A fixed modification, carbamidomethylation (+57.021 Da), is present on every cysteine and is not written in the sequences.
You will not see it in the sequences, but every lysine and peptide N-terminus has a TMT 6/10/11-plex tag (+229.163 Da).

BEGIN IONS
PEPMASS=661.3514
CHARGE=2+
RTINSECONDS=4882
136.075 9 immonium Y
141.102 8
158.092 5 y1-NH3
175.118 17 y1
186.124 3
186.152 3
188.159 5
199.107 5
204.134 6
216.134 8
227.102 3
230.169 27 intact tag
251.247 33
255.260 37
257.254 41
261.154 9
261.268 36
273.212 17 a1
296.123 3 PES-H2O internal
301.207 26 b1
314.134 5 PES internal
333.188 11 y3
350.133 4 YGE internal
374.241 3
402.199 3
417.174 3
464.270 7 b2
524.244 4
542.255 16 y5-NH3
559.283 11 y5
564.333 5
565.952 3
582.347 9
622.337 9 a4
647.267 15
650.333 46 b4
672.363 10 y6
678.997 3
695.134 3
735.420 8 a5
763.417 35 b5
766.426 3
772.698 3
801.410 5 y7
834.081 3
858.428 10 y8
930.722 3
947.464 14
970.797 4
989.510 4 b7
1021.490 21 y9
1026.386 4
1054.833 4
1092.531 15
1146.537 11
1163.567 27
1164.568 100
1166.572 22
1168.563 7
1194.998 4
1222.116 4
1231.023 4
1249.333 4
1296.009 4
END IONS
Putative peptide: AYGELPESAR
Chance of being right: 0.99
PTMs: only the fixed ones
Monoisotopic mass: 1320.6877 Da
Explained intensity: 39%
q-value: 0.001
Source protein: Eukaryotic translation initiation factor 4C (MGAL_10B047813, A0A8B6ERN5)
Protein positions: 105-114
Organism: Mytilus galloprovincialis

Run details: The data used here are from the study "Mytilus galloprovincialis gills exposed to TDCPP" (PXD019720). The sample was obtained from Mytilus galloprovincialis. Sample conditions: run type: fraction series; material: gills; mixed conditions: control, solvent control (acetone) and TDCPP 10 µg/L at 7 and 28 days; extract: high pH reversed-phase peptide fraction; fraction: fraction 2. The proteins were cleaved with trypsin. These spectra were measured on LTQ Orbitrap Elite.